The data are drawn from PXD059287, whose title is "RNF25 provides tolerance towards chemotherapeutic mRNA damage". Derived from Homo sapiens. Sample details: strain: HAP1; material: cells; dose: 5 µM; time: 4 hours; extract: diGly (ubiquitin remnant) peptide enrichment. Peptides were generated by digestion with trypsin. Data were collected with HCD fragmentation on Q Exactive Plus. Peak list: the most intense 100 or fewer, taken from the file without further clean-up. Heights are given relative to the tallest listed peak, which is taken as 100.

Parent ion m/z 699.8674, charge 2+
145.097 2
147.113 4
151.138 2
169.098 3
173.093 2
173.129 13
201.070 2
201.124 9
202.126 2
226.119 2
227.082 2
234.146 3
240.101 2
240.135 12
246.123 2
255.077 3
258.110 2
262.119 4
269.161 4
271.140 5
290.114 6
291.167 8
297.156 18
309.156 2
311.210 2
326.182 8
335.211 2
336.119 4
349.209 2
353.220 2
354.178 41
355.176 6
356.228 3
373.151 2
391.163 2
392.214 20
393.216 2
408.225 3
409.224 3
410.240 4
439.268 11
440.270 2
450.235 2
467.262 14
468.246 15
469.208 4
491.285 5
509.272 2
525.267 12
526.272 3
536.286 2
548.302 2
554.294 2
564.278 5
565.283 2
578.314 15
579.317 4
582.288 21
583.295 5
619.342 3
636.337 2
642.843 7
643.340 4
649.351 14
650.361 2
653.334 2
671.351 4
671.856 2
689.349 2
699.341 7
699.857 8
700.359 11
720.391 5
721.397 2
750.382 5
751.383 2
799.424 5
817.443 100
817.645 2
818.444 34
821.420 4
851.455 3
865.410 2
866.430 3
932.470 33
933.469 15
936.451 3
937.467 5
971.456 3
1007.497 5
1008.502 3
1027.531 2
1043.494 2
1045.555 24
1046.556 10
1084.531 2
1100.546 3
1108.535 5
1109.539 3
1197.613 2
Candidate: [Gln->pyro-Glu]-QK[GG]LDPAASVTGSK, very high
Formula: C59H99N17O22; Error: +3.7 ppm; Bond coverage: 11 of 12; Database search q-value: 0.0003; Source protein: Proliferation marker protein Ki-67 (MKI67, P46013); Precursor neutral mass: 1397.720 Da; Residues whose order the peaks leave open: Q1-K2
Peak identities: y1 (147.113), y2 (234.146), y3 (291.167), y4 (392.214), y5 (491.285), y6 (578.314), y7 (649.351), y8 (720.391), y9 (817.443), y9++ (409.224), y10 (932.470), y11 (1045.555), b2 (354.178), b3 (467.262), b4 (582.288), b6 (750.382), b7 (821.420), y9-H2O (799.424), b3-NH3 (450.235), b4-H2O (564.278), a2 (326.182), a3 (439.268), a4 (554.294), internal PA (169.098), internal VT-CO (173.129), internal VT (201.124), internal PAA (240.135), internal K[GG]L (356.228), internal VT iso1 (202.126), y4 iso1 (393.216), a3 iso1 (440.270), b4-H2O iso1 (565.283), y6 iso1 (579.317), b4 iso1 (583.295), y7 iso1 (650.361), y8 iso1 (721.397), b6 iso1 (751.383), y9 iso1 (818.444), y10 iso1 (933.469), y11 iso1 (1046.556)